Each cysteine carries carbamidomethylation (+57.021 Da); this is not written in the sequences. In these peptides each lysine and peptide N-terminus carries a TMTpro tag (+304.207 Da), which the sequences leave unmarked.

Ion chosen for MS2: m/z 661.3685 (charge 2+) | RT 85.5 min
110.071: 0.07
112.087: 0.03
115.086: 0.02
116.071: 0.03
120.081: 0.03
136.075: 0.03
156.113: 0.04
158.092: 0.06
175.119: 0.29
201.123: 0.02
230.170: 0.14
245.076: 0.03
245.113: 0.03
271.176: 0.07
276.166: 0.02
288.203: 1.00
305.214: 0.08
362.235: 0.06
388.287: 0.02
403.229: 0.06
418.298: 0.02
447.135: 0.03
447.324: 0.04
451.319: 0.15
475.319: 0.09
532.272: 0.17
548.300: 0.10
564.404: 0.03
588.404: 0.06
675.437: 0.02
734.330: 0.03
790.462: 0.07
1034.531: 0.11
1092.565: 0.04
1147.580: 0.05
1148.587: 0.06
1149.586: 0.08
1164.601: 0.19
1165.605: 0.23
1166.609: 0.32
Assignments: 288.203 (y2) | 175.119 (y1) | 532.272 (y4) | 1034.531 (b7) | 475.319 (b2) | 305.214 (whole tag) | 271.176 (y2-NH3) | 790.462 (b5) | 158.092 (y1-NH3) | 588.404 (b3) | 403.229 (y3) | 362.235 (b1) | 447.324 (a2) | 112.087 (immonium R-NH3) | 447.135 (SDED internal) | 245.076 (DE internal) | 734.330 (y6) | 201.123 (LS internal) | 675.437 (b4)
Peptide call: GLLSDEDLR (high)
Chemical formula: C50[13C]7H97N13[15N]2O20; Theoretical neutral mass: 1320.7210 Da; Precursor mass error: +1.1 ppm; Cleavages seen: 8 of 8; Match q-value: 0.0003; Protein match: DnaJ homolog subfamily C member 30, mitochondrial (DNAJC30, Q96LL9); Position in protein: 113-121; Taxon: Homo sapiens; Neutral mass: 1320.722 Da

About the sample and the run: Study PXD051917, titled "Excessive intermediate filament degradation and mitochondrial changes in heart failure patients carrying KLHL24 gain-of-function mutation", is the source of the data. The analysed material came from Homo sapiens. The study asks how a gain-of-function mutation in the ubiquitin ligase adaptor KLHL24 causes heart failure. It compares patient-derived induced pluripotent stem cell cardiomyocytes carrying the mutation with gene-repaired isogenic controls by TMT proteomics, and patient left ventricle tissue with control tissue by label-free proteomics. The peptides come from proteins digested with trypsin. Precursors were fragmented using HCD; instrument: Orbitrap Exploris 480.